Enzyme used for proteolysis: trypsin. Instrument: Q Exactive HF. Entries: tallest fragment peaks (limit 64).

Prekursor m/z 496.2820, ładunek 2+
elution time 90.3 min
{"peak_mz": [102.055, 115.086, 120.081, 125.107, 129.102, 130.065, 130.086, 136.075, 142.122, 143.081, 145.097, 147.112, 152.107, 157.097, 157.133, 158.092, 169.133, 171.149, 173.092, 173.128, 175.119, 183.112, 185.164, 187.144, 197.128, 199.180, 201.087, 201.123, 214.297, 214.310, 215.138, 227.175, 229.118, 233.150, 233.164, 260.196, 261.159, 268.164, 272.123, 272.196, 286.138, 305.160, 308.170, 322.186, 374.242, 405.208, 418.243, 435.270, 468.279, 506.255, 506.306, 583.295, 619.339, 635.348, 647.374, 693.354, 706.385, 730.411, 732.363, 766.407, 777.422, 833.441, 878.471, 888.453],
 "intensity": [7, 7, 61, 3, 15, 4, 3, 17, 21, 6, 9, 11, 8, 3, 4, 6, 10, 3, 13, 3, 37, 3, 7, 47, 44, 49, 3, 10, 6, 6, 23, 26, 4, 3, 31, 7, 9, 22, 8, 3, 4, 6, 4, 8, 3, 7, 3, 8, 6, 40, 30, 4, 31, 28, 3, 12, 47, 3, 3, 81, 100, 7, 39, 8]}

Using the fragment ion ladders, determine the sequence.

The neutral mass of the precursor (m/z 496.2820, 2+) is 990.549 Da.

Reading from the C-terminal end, the y series starts at water plus a proton (19.018):
y1 175.119: +156.101 = R
y2 322.186: +147.067 = F
y3 435.270: +113.084 = L/I
y4 506.306: +71.036 = A
y5 635.348: +129.042 = E
y6 706.385: +71.037 = A
y7 777.422: +71.037 = A
y8 878.471: +101.049 = T
Step from the last y ion to MH+: 113.09 = L/I

Match = LTAAEALFR, mass (calc.) = 990.550 Da. The ladders do not distinguish L from I.

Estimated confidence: 99%
Annotation:
Imm-E 102.055
internal AA-CO 115.086
Imm-F 120.081
internal AA 143.081
internal TA-CO 145.097
y1-NH3 158.092
internal TA 173.092
y1 175.119
a2 187.144
b2-H2O 197.128
internal AE 201.087
b2 215.138
internal LF-CO 233.164
internal LF 261.159
b3-H2O 268.164
internal AAE 272.123
y2-NH3 305.160
y2 322.186
y3-NH3 418.243
y3 435.270
y4 506.306
y5 635.348
y6 706.385
y7 777.422
y8 878.471